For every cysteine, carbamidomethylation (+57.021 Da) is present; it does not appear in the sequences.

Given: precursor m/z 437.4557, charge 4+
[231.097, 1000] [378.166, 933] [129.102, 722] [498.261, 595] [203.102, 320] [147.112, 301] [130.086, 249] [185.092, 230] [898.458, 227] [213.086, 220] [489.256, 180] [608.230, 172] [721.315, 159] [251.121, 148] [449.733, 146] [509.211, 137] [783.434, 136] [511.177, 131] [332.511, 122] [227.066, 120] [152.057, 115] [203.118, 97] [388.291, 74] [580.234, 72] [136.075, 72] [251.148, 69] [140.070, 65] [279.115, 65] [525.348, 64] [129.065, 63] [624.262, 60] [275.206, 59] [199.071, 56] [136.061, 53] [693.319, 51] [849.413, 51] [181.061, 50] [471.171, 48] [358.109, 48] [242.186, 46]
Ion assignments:
147.112	y1 +K
275.206	y2 +K
388.291	y3 +L
525.348	y4 +H
783.434	y6 +EE
898.458	y7 +D
449.733	y7^2+
498.261	y8^2+ +P
332.511	y8^3+
231.097	b2 +TE
378.166	b3 +F
509.211	b4 +M
129.102	y1-18
130.086	y1-17
489.256	y8-18^2+
213.086	b2-18
203.102	a2
242.186	int(LK)
251.121	int(FM-28)
251.148	int(HL)
279.115	int(FM)
471.171	int(PDEE)
511.177	int(DEEH)
608.230	int(PDEEH)
721.315	int(PDEEHL)
Peptide matches:
1. TEFMQDPDEEHLKK (prob. 99%)
Theoretical neutral mass: 1745.7931 Da
Error: +0.4 ppm
Source protein: PDZ and LIM domain protein 7 (PDLIM7, Q9NR12)
Residues: 176-189
Taxon: Homo sapiens
Precursor neutral mass: 1745.794 Da

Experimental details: Sample: Homo sapiens. Conditions of this sample: material: saphenous vein tissue; clinical group: normal saphenous vein; extract: 0.5 M NaCl extract. These are HCD spectra.